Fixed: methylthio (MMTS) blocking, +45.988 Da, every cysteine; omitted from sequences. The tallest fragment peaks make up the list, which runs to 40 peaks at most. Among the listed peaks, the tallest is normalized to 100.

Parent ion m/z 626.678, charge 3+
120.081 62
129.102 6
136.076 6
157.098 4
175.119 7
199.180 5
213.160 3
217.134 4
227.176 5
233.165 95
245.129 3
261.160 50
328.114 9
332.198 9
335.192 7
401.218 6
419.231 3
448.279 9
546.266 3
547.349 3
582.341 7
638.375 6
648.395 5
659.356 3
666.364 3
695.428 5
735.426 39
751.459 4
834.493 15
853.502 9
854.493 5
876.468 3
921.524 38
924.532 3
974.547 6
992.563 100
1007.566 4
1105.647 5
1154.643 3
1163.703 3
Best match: VGSDQDLGIELLNVLHR 90%
Monoisotopic mass: 1877.0007 Da
Bonds covered: 5 of 16
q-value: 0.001
Observed mass: 1877.012 Da
Labelled peaks: y1 175.119 | y5 638.375 | y6 751.459 | y10 1163.703 | b2 157.098 | a2 129.102
Apparently also in the isolation window: FLASVSTVLTSK (2+), giving b2 261.160 | b3 332.198 | y3 335.192 | b4 419.231 | y4 448.279 | y5 547.349 | y6 648.395 | y7 735.426 | y8 834.493 | y9 921.524 | y10 992.563 | y11 1105.647

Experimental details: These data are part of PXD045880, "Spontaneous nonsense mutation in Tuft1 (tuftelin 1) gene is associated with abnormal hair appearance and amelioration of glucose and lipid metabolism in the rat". Source organism: Rattus norvegicus. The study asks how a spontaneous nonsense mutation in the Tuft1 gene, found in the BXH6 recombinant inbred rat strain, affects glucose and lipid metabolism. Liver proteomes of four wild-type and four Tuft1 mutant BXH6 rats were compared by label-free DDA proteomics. Sample conditions: strain: BXH6 recombinant inbred; material: liver; genotype: Tuft1 nonsense mutant. Enzyme: trypsin. Note that the data were acquired on Orbitrap Exploris 480 with HCD fragmentation.